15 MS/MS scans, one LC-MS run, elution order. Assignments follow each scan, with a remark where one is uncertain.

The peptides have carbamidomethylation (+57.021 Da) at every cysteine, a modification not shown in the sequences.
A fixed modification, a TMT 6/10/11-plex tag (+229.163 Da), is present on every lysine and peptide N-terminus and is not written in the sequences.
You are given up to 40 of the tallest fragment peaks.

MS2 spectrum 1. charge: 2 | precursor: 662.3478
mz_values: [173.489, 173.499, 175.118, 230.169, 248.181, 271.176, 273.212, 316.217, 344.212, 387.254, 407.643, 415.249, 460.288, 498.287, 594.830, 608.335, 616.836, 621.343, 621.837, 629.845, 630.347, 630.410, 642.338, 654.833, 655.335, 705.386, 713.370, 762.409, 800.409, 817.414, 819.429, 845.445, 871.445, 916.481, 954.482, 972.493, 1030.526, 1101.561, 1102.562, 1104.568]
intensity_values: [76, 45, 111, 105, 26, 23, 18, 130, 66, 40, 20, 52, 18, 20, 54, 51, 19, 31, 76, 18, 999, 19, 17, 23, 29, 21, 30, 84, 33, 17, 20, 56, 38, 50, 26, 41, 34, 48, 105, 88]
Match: NAM(ox)GSASATIR (high)
PTMs: oxidation on M3; Precursor error: -0.4 ppm; Measured neutral mass: 1322.681 Da
Fragment annotation: 175.118 [y1], 230.169 [tag ion], 271.176 [y2-NH3], 316.217 [a1], 344.212 [b1], 387.254 [a2], 415.249 [b2], 460.288 [y4], 498.287 [b3-CH4SO], 630.347 [p-CH4SO 2+], 642.338 [b5-CH4SO], 705.386 [y7], 762.409 [y8], 800.409 [b7-CH4SO], 845.445 [y9-CH4SO], 871.445 [b8-CH4SO], 916.481 [y10-CH4SO], 972.493 [b9-CH4SO]

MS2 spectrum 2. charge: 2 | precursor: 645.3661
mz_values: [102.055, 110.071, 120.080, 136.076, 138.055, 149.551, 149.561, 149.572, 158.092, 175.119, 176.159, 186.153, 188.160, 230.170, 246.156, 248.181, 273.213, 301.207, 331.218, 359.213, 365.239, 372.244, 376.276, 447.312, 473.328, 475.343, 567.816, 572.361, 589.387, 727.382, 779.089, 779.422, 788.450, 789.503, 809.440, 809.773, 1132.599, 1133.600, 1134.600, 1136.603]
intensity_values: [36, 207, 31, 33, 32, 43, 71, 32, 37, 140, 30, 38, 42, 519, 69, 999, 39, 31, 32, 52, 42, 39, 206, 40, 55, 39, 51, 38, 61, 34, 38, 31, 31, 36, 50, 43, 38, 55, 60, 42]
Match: AAVTLTEEAR (fairly high)
PTMs: only the fixed ones; Precursor error: -1.0 ppm; Measured neutral mass: 1288.718 Da
Fragment annotation: 102.055 [Imm-E], 158.092 [y1-NH3], 175.119 [y1], 230.170 [tag ion], 246.156 [y2], 273.213 [a1], 301.207 [b1], 372.244 [b2], 572.361 [b4]

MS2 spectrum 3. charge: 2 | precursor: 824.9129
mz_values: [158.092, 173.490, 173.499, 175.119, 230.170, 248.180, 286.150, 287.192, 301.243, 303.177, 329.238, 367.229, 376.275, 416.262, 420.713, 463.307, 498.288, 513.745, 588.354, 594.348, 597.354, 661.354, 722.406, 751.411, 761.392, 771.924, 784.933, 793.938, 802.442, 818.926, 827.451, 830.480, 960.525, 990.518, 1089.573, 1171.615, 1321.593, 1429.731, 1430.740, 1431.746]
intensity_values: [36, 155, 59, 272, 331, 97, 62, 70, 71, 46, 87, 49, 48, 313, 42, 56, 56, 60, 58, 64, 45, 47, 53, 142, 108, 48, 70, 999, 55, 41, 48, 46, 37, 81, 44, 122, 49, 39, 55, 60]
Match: VSTALEEEEQER (fairly high)
PTMs: only the fixed ones; Precursor error: -2.5 ppm; Measured neutral mass: 1647.811 Da
Fragment annotation: 158.092 [y1-NH3], 175.119 [y1], 230.170 [tag ion], 286.150 [y2-H2O], 301.243 [a1], 329.238 [b1], 588.354 [b4], 830.480 [b6]

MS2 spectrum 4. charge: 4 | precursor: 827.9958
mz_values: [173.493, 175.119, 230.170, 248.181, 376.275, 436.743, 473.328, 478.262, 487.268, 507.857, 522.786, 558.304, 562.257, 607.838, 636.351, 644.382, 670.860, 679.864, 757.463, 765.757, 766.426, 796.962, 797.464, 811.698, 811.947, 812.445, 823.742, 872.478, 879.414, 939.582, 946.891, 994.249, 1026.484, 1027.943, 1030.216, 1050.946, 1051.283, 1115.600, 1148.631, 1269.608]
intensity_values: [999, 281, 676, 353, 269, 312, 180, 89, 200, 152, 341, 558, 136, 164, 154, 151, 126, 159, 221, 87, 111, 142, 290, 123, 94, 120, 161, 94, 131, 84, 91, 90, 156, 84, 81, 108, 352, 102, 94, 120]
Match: VCAQNQVGIGRPAELKDAIKPK (low)
Measured neutral mass: 3307.954 Da
Fragment annotation: 230.170 [tag ion], 376.275 [y1], 473.328 [y2], 507.857 [y5 2+], 765.757 [b17 3+], 823.742 [p-NH3 4+], 994.249 [y21 3+]

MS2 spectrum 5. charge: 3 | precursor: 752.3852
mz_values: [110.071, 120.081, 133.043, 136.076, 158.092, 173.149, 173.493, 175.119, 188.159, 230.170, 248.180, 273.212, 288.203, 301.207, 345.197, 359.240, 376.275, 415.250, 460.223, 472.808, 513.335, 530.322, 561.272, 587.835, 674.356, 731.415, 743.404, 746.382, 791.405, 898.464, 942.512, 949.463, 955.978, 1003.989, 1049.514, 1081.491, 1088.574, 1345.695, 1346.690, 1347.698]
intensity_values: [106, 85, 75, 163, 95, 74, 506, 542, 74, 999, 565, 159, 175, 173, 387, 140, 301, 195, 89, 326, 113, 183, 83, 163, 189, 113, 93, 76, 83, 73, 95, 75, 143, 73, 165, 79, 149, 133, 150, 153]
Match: DDTIYEDDDVKEAIR (high)
PTMs: only the fixed ones; Precursor error: -1.5 ppm; From protein: Cytochrome b-c1 complex subunit 7 (UQCRB, A0A4X1U2M7); Measured neutral mass: 2254.134 Da
Fragment annotation: 136.076 [Imm-Y], 158.092 [y1-NH3], 175.119 [y1], 230.170 [tag ion], 288.203 [y2], 345.197 [b1], 359.240 [y3], 460.223 [b2], 472.808 [y6 2+], 530.322 [y7 2+], 561.272 [b3], 587.835 [y8 2+], 674.356 [b4], 746.382 [p-H2O 3+], 791.405 [y11 2+], 898.464 [y13 2+], 955.978 [y14 2+], 1081.491 [b7]

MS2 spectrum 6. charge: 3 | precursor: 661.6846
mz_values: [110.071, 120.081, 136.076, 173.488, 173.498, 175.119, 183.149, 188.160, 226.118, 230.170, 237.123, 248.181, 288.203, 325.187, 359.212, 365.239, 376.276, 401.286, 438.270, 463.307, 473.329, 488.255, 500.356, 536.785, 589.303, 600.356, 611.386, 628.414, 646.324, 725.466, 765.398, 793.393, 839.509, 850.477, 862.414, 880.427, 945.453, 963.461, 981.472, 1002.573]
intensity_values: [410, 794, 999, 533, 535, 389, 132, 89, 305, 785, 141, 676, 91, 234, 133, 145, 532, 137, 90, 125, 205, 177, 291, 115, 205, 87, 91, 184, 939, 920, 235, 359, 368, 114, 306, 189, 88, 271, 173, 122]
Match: EETGFSTYNPQVIIR (high)
PTMs: only the fixed ones; Precursor error: +0.4 ppm; Measured neutral mass: 1982.032 Da
Fragment annotation: 120.081 [Imm-F], 136.076 [Imm-Y], 175.119 [y1], 226.118 [int(PQ)], 230.170 [tag ion], 288.203 [y2], 325.187 [int(PQV)], 359.212 [b1], 401.286 [y3], 438.270 [int(PQVI)], 488.255 [b2], 500.356 [y4], 589.303 [b3], 611.386 [y5-NH3], 628.414 [y5], 646.324 [b4], 725.466 [y6], 765.398 [a5], 793.393 [b5], 839.509 [y7], 862.414 [b6-H2O], 880.427 [b6], 963.461 [b7-H2O], 981.472 [b7], 1002.573 [y8]

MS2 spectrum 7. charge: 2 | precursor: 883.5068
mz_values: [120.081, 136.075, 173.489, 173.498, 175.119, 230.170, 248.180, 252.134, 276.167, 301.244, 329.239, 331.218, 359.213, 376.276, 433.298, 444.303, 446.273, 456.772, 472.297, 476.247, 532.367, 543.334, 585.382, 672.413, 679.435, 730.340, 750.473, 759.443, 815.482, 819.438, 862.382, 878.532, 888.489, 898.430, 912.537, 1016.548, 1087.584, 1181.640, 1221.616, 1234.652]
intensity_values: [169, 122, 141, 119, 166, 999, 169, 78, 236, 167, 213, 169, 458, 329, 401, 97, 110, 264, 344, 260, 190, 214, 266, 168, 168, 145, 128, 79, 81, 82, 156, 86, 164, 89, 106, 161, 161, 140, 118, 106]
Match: ELLSSEQAFVGK (high)
PTMs: only the fixed ones; Precursor error: -2.1 ppm; Measured neutral mass: 1764.999 Da
Fragment annotation: 120.081 [Imm-F], 230.170 [tag ion], 331.218 [a1], 359.213 [b1], 376.276 [y1], 433.298 [y2], 444.303 [a2], 472.297 [b2], 532.367 [y3], 585.382 [b3], 672.413 [b4], 679.435 [y4], 750.473 [y5], 759.443 [b5], 878.532 [y6], 888.489 [b6], 1016.548 [b7], 1087.584 [b8], 1181.640 [y9], 1234.652 [b9]

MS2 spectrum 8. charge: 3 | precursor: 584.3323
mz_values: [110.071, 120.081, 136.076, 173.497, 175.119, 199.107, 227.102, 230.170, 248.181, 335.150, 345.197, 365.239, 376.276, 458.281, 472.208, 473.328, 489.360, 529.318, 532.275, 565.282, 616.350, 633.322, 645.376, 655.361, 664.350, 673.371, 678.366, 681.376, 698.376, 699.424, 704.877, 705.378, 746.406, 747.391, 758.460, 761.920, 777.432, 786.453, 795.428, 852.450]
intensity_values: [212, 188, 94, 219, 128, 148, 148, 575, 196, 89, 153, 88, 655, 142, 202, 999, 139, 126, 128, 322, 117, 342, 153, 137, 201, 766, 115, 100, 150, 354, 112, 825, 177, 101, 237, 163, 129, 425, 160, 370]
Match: DIASGLIGPLIHCR (high)
PTMs: only the fixed ones; Precursor error: -0.7 ppm; Measured neutral mass: 1749.975 Da
Fragment annotation: 110.071 [Imm-H], 175.119 [y1], 230.170 [tag ion], 335.150 [y2], 345.197 [b1], 458.281 [b2], 472.208 [y3], 529.318 [b3], 616.350 [b4], 645.376 [a5], 655.361 [b5-H2O], 673.371 [b5], 698.376 [y5], 758.460 [a6], 786.453 [b6], 795.428 [y6], 852.450 [y7]

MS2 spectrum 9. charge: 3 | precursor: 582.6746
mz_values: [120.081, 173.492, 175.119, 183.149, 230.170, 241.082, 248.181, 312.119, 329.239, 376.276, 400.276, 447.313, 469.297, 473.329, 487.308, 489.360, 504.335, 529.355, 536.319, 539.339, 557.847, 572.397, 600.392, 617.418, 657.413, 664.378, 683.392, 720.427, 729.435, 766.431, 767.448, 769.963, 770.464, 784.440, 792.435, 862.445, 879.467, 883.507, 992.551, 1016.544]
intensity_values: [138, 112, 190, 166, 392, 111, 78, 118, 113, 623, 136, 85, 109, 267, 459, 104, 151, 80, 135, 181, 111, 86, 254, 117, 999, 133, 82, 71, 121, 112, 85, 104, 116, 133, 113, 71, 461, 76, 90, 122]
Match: VASLGPISQQTFLR (high)
PTMs: only the fixed ones; Precursor error: -1.1 ppm; Measured neutral mass: 1745.002 Da
Fragment annotation: 120.081 [Imm-F], 175.119 [y1], 230.170 [tag ion], 329.239 [b1], 400.276 [b2], 469.297 [b3-H2O], 487.308 [b3], 536.319 [y4], 572.397 [a4], 600.392 [b4], 657.413 [b5], 664.378 [y5], 792.435 [y6], 862.445 [y7-NH3], 879.467 [y7], 992.551 [y8]

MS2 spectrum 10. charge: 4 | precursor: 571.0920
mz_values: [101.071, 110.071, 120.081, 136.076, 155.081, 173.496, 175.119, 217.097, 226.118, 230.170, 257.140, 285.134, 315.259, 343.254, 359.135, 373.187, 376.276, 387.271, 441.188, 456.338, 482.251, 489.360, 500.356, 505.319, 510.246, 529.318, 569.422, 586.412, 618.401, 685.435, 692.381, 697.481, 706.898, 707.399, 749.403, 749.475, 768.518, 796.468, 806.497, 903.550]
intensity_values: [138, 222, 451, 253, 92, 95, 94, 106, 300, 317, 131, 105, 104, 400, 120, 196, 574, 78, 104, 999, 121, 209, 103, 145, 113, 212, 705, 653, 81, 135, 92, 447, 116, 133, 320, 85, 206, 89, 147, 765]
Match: LLLQATPQFHPGYPLK (high)
PTMs: only the fixed ones; Precursor error: -0.5 ppm; Measured neutral mass: 2280.339 Da
Fragment annotation: 101.071 [Imm-Q], 110.071 [Imm-H], 120.081 [Imm-F], 136.076 [Imm-Y], 155.081 [int(PG)], 226.118 [int(PQ)], 230.170 [tag ion], 257.140 [int(FH-CO)], 285.134 [int(FH)], 315.259 [a1], 343.254 [b1], 373.187 [int(PQF)], 376.276 [y1], 456.338 [b2], 489.360 [y2], 510.246 [int(PQFH)], 569.422 [b3], 586.412 [y3], 697.481 [b4], 706.898 [y10 2+], 707.399 [y10 2+ M+1], 749.475 [y4], 768.518 [b5], 806.497 [y5], 903.550 [y6]

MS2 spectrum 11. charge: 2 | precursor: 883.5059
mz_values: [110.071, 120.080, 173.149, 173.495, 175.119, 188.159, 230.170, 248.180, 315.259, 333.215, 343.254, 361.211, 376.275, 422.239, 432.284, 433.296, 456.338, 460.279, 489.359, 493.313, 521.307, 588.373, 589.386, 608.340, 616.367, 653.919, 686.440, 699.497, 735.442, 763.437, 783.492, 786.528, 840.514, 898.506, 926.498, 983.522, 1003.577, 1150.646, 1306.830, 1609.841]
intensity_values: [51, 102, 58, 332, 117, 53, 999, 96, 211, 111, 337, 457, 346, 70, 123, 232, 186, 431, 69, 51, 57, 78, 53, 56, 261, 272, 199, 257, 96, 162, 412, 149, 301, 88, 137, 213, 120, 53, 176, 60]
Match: ILCFYGPPGVGK (high)
PTMs: only the fixed ones; Precursor error: -1.7 ppm; From protein: Lon protease homolog, mitochondrial (LONP1, A0A8D1J7Z7); Measured neutral mass: 1764.997 Da
Fragment annotation: 120.080 [Imm-F], 230.170 [tag ion], 315.259 [a1], 343.254 [b1], 376.275 [y1], 433.296 [y2], 456.338 [b2], 588.373 [a3], 589.386 [y4], 616.367 [b3], 686.440 [y5], 735.442 [a4], 763.437 [b4], 783.492 [y6], 840.514 [y7], 898.506 [a5], 926.498 [b5], 983.522 [b6], 1003.577 [y8], 1150.646 [y9]

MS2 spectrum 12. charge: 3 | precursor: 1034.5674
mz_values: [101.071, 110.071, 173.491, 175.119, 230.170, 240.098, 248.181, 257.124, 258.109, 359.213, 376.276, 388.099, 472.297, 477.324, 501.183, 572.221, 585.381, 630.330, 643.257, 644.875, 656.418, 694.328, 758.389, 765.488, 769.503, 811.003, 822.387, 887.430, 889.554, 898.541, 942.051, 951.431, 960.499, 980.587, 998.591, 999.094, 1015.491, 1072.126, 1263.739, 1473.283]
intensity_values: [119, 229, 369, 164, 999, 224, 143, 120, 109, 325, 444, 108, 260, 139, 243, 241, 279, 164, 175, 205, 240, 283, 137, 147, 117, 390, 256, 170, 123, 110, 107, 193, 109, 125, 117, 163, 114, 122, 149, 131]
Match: ELLALETALGGQCLDRQDVAEITK (fairly high)
PTMs: only the fixed ones; Precursor error: -1.3 ppm; Measured neutral mass: 3100.680 Da
Fragment annotation: 101.071 [Imm-Q], 230.170 [tag ion], 359.213 [b1], 376.276 [y1], 472.297 [b2], 477.324 [y2], 585.381 [b3], 644.875 [y9 2+], 656.418 [b4], 769.503 [b5], 889.554 [y6], 898.541 [b6]

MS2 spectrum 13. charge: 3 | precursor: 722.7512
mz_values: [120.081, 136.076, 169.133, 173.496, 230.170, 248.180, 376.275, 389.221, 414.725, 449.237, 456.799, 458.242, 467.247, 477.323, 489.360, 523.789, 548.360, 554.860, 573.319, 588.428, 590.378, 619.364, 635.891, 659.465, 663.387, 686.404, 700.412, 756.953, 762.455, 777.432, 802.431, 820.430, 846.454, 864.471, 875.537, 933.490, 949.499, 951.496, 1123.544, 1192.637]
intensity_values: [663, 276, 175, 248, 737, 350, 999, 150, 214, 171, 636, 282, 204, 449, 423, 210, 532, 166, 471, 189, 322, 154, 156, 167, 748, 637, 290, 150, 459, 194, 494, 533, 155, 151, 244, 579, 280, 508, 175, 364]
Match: FLEGTSSIAGVLVDATK (high)
PTMs: only the fixed ones; Precursor error: -1.5 ppm; Measured neutral mass: 2165.232 Da
Fragment annotation: 120.081 [Imm-F], 230.170 [tag ion], 376.275 [y1], 477.323 [y2], 548.360 [y3], 619.364 [b3], 663.387 [y4], 686.404 [y12-H2O 2+], 762.455 [y5], 777.432 [b5], 846.454 [b6-H2O], 864.471 [b6], 875.537 [y6], 933.490 [b7-H2O], 951.496 [b7], 1192.637 [b10]

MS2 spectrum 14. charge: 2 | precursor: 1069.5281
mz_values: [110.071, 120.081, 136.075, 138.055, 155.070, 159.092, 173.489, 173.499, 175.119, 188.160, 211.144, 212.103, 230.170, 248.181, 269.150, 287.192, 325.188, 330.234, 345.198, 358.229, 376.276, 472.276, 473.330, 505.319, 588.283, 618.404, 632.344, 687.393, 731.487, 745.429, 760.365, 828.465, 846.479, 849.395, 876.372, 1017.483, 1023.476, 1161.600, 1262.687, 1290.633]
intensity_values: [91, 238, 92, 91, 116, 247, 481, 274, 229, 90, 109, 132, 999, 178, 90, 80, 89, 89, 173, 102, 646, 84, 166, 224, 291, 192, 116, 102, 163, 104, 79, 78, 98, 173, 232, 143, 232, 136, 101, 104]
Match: GANECDIESFVLGVWGR (fairly high)
PTMs: only the fixed ones; Precursor error: -2.3 ppm; Measured neutral mass: 2137.042 Da
Fragment annotation: 120.081 [Imm-F], 159.092 [Imm-W], 175.119 [y1], 230.170 [tag ion], 287.192 [b1], 330.234 [a2], 358.229 [b2], 472.276 [b3], 687.393 [y6], 760.365 [y13-H2O 2+], 876.372 [b6], 1262.687 [y11]

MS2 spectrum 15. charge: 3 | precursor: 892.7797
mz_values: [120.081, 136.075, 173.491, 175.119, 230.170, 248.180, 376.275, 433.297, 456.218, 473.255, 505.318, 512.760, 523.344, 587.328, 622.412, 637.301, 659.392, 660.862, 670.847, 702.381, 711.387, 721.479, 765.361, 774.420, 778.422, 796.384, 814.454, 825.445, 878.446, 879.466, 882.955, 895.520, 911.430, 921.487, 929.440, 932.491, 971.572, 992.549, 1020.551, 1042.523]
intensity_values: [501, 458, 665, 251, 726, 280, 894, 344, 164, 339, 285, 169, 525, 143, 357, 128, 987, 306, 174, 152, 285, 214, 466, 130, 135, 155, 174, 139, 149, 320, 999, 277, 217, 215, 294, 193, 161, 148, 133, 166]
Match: EDYQIESSIDFQITFQSGIAR (fairly high)
PTMs: only the fixed ones; Precursor error: -4.1 ppm; Measured neutral mass: 2675.317 Da
Fragment annotation: 120.081 [Imm-F], 136.075 [Imm-Y], 175.119 [y1], 230.170 [tag ion], 637.301 [b3], 765.361 [b4], 778.422 [y7], 878.446 [b5], 879.466 [y8], 992.549 [y9]

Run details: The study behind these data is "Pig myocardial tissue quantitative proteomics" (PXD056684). Sample organism: Sus scrofa domesticus. Experimental condition: strain: Large White; material: myocardial tissue. Protein digestion was performed with trypsin. For these measurements the instrument was Orbitrap Fusion and fragmentation was done by HCD.